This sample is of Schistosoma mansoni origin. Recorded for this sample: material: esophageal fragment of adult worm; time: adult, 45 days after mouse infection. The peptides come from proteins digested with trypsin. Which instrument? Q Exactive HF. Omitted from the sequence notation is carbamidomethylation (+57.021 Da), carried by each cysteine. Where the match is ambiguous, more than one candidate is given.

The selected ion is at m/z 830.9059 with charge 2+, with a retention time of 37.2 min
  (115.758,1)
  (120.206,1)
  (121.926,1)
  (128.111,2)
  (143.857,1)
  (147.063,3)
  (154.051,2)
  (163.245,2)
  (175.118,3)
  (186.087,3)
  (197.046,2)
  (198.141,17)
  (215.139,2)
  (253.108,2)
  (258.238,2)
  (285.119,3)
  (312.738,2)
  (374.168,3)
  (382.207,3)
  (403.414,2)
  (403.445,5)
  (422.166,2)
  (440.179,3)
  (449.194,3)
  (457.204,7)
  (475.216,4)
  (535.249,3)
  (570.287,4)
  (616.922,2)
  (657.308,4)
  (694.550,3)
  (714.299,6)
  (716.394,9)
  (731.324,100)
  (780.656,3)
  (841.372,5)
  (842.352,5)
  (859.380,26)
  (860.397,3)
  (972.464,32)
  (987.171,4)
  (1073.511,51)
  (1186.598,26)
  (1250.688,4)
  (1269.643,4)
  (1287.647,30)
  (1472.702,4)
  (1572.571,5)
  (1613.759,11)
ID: STNATLTLQPNANCR
Confidence: 99%
Other contenders: none close
Molecular formula: C66H113N23O25S; Monoisotopic mass: 1659.7999 Da; Precursor mass error: -1.6 ppm; Intensity explained: 74%; Protein match: Cysteine and histidine-rich domain (Chord)-containing, zinc binding protein, putative (G4LYA2); Protein's organism: Schistosoma mansoni; Neutral mass: 1659.797 Da; Stretches of unproven order: S1-A4, P10-A12, N13-C14
Peak identities: y1 at 175.118, internal NA at 186.087, internal TL at 215.139, b3-H2O at 285.119, b4 at 374.168, y3 at 449.194, b5-H2O at 457.204, b5 at 475.216, b6-H2O at 570.287, y6-NH3 at 714.299, y6 at 731.324, y7-NH3 at 842.352, y7 at 859.380, y8 at 972.464, y9 at 1073.511, y10 at 1186.598, y11-H2O at 1269.643, y11 at 1287.647